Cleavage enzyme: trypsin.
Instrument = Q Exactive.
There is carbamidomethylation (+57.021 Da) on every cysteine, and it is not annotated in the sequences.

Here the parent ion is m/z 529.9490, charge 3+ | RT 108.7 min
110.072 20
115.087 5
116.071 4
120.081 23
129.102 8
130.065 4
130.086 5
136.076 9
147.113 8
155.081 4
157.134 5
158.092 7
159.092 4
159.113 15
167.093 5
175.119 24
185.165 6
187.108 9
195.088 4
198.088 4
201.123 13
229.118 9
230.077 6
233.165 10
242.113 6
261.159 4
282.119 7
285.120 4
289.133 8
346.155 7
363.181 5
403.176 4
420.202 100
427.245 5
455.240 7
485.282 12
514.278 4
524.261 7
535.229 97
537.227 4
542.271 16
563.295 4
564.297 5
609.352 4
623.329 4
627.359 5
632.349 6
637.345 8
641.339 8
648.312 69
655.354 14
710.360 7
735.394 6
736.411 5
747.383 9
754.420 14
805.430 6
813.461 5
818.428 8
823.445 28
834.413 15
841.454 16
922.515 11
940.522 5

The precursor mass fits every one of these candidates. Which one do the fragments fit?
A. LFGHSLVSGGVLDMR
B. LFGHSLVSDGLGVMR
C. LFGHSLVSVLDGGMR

Pick C, LFGHSLVSVLDGGMR. Matched b and y ion counts: 9 for A, 10 for B and 14 for C.

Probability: 99%
Ion assignments: [(175.12, "y_1"), (363.18, "y_3"), (420.20, "y_4"), (535.23, "y_5"), (648.31, "y_6"), (747.38, "y_7"), (834.41, "y_8"), (261.16, "b_2"), (455.24, "b_4"), (542.27, "b_5"), (655.35, "b_6"), (754.42, "b_7"), (841.45, "b_8"), (940.52, "b_9"), (158.09, "y_1-NH3"), (289.13, "y_2-NH3"), (346.16, "y_3-NH3"), (403.18, "y_4-NH3"), (524.26, "b_5-H2O"), (637.35, "b_6-H2O"), (736.41, "b_7-H2O"), (823.45, "b_8-H2O"), (922.52, "b_9-H2O"), (233.17, "a_2"), (427.25, "a_4"), (514.28, "a_5"), (627.36, "a_6"), (813.46, "a_8"), (159.11, "internal-VS-CO"), (167.09, "internal-GH-CO"), (187.11, "internal-VS"), (195.09, "internal-GH"), (201.12, "internal-SL"), (229.12, "internal-LD"), (230.08, "internal-DGG"), (282.12, "internal-GHS"), (110.07, "immonium H"), (120.08, "immonium F")]